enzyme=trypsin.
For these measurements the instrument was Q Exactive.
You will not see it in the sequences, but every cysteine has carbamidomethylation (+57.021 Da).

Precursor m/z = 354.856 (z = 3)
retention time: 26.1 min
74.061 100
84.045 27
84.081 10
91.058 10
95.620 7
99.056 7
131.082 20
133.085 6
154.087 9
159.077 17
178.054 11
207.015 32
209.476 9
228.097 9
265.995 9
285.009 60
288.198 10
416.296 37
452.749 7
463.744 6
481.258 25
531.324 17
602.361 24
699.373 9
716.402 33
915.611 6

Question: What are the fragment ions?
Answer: 74.06 is y1++, 416.30 is y3, 531.32 is y4, 602.36 is y5, 716.40 is y6, 452.75 is y8++, 481.26 is y9++, 159.08 is b2, 699.37 is y6-NH3, 228.10 is b3-H2O, 131.08 is a2, 84.08 is imm(K-NH3)

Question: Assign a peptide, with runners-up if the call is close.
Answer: TGSTNADLRK (99%)

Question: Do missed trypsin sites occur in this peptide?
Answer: n = 1; after R9.